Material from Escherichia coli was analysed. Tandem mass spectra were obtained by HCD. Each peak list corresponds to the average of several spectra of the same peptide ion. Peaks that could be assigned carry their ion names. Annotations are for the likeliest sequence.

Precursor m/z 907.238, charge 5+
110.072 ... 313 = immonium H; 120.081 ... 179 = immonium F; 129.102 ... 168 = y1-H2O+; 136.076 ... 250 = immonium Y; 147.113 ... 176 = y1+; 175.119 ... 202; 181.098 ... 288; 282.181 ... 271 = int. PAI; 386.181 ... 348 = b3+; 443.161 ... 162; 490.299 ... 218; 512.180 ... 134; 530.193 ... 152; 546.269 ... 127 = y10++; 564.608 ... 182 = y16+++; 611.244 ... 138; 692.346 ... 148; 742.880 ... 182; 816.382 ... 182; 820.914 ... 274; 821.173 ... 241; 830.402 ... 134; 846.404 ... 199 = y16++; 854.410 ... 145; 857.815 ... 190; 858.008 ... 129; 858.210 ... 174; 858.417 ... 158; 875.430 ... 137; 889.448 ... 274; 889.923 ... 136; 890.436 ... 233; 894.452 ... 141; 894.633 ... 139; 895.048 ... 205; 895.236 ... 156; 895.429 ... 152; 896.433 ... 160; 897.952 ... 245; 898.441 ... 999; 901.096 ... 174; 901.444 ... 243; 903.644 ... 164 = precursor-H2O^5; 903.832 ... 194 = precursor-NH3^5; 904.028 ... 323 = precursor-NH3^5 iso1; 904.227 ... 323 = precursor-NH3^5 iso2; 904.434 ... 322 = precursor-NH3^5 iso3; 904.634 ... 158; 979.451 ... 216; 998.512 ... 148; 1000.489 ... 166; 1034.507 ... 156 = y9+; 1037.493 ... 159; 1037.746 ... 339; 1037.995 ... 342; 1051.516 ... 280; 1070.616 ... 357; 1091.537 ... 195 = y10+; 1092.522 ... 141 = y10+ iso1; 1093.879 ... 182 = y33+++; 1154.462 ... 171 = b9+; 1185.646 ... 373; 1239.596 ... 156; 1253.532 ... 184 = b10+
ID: FTHPFM[Oxidation]DFDVPAILGDHVTLDAGTGAVHTAPGHGPDDYVIGQK [0.60]